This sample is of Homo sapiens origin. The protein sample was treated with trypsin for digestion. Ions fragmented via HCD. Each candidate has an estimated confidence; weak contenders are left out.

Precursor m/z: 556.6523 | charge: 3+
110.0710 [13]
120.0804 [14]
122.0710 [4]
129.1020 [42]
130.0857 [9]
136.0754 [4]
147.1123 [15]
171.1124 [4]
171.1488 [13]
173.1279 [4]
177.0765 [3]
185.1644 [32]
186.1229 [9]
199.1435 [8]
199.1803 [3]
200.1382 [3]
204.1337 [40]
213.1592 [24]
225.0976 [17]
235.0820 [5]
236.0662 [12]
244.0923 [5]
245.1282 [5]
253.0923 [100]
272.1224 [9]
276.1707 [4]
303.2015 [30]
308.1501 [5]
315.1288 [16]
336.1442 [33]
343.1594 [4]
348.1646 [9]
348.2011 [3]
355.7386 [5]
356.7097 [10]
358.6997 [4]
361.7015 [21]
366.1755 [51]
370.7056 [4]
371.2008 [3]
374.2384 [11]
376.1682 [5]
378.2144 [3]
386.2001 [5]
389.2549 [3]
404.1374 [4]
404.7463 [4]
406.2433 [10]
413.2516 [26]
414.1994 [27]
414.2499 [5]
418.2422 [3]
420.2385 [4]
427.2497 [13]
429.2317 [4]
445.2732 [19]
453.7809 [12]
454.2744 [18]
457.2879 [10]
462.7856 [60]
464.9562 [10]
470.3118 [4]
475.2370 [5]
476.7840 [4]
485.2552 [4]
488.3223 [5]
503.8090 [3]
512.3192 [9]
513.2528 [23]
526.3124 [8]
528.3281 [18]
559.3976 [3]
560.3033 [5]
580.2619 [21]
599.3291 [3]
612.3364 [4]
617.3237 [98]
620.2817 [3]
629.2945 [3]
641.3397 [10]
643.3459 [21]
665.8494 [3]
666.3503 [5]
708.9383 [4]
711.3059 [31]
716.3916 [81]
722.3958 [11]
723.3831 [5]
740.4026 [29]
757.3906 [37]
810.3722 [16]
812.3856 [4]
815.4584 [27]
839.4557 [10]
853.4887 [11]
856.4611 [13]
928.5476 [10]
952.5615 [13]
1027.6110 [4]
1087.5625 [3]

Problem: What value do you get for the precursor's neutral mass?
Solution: 1666.935 Da; that is (m/z − 1.00728) times 3.

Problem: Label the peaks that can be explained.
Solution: 110.07 = Imm-H, 120.08 = Imm-F, 129.10 = y1-H2O+, 130.09 = y1-NH3+, 147.11 = y1+, 171.11 = int(AV), 171.15 = int(VV-CO), 185.16 = int(VL-CO), 186.12 = y2-H2O+, 199.14 = int(VV), 204.13 = y2+, 213.16 = int(VL), 225.10 = a2+, 235.08 = b2-H2O+, 244.09 = int(GDA), 253.09 = b2+, 272.12 = int(VGD), 276.17 = int(FK), 303.20 = y3+, 315.13 = int(GDAA), 343.16 = int(VGDA), 348.16 = b3-H2O+, 358.70 = y8++, 361.70 = b6-H2O++, 366.18 = b3+, 370.71 = b6++, 374.24 = y4+, 389.25 = int(LFK), 418.24 = b7-H2O++, 427.25 = b7++, 445.27 = y5+, 476.78 = b8++, 488.32 = int(LFKV), 526.31 = b9++, 560.30 = y6+, 612.34 = b11++, 617.32 = y7+, 641.34 = b5+, 716.39 = y8+, 722.40 = b6-H2O+, 723.38 = b6-NH3+, 740.40 = b6+, 815.46 = y9+, 853.49 = b7+, 928.55 = y10+, 952.56 = b8+, 1027.61 = y11+

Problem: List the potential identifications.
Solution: DHLFKVLVVGDAAVGK, 0.99

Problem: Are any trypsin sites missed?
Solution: The number of missed sites is 1: after K5.

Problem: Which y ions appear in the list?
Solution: y1, y2, y3, y4, y5, y6, y7, y8, y9, y10 and y11.

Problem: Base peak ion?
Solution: m/z 253.0923 is identified as b2+, representing the first 2 residues (DH), charge 1+.